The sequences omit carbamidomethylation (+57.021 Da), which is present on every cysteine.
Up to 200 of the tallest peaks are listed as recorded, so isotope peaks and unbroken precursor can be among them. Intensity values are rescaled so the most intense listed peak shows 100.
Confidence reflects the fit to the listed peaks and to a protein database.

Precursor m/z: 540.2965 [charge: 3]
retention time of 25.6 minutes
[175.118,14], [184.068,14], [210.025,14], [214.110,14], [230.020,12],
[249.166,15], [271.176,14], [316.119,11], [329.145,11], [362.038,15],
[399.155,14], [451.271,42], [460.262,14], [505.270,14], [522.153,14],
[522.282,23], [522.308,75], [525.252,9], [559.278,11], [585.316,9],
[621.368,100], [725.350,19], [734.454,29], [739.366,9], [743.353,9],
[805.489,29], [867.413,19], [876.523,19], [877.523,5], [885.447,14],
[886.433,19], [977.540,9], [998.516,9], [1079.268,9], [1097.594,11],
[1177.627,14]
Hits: {"AAAIDAETAAIVAYLR": "90%"}
Modified residues: none | Intensity explained: 62% | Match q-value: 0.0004 | Neutral mass: 1617.868 Da
Matched peaks: 175.12 (y1); 271.18 (y2-NH3); 451.27 (y3); 505.27 (y4-NH3); 522.31 (y4); 621.37 (y5); 725.35 (b8-H2O); 734.45 (y6); 743.35 (b8); 805.49 (y7); 867.41 (b10-H2O); 876.52 (y8); 877.52 (y8 isotope); 885.45 (b10); 998.52 (b11); 1097.59 (b12)

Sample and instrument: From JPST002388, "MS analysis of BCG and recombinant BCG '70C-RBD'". Sample details: organism: Mycobacterium bovis BCG; medium: Sauton medium; extract: SDS-PAGE gel band, in-gel trypsin digest. The proteins had been digested by trypsin. Tandem mass spectra were obtained on TripleTOF 5600.